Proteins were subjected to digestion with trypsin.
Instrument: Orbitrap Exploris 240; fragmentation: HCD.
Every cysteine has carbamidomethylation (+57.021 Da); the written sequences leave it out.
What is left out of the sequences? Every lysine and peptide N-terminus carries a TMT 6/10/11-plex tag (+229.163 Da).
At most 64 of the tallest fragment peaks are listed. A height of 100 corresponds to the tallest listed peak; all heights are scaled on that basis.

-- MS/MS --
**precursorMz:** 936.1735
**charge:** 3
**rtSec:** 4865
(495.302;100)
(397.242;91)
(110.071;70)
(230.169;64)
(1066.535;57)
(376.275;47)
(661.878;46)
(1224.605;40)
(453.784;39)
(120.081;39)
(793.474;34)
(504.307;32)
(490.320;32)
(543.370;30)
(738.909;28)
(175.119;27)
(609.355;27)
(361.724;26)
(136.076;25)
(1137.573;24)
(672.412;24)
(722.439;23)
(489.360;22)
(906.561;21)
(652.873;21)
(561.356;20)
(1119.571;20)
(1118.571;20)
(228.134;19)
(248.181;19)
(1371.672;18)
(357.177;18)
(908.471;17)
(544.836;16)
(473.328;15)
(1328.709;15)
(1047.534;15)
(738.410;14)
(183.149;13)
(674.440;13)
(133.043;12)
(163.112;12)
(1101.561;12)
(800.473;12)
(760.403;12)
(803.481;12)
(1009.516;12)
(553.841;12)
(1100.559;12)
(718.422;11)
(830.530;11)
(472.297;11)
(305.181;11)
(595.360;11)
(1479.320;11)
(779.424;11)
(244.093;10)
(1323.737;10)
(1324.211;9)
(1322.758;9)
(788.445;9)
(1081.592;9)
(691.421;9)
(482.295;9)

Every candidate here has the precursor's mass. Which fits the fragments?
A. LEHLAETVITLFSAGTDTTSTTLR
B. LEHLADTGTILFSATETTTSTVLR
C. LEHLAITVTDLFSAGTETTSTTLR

C - LEHLAITVTDLFSAGTETTSTTLR.

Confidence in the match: 99%
What each peak is:
  110.071 immonium H
  120.081 immonium F
  175.119 y1
  230.169 tag ion
  305.181 b3++
  361.724 b4++
  397.242 b5++
  453.784 b6++
  472.297 b2
  495.302 b7-H2O++
  504.307 b7++
  544.836 b8-H2O++
  553.841 b8++
  595.360 b9-H2O++
  609.355 b3
  652.873 b10-H2O++
  661.878 b10++
  718.422 b11++
  722.439 b4
  779.424 y7
  793.474 b5
  906.561 b6
  908.471 y8
  1009.516 y9
  1066.535 y10
  1119.571 y11-H2O
  1137.573 y11
  1224.605 y12
  1322.758 b10
  1371.672 y13
Probably mixed in: SLIEQCSAPLPPSIFMELANK, charge 3, m/z 935.18; its peaks: y1 376.275, y2 490.320, b3 543.370, y3 561.356, b4 672.412, y4 674.440, b5 800.473, y5 803.481, b7 1047.534, y7 1081.592, b8 1118.571, b10 1328.709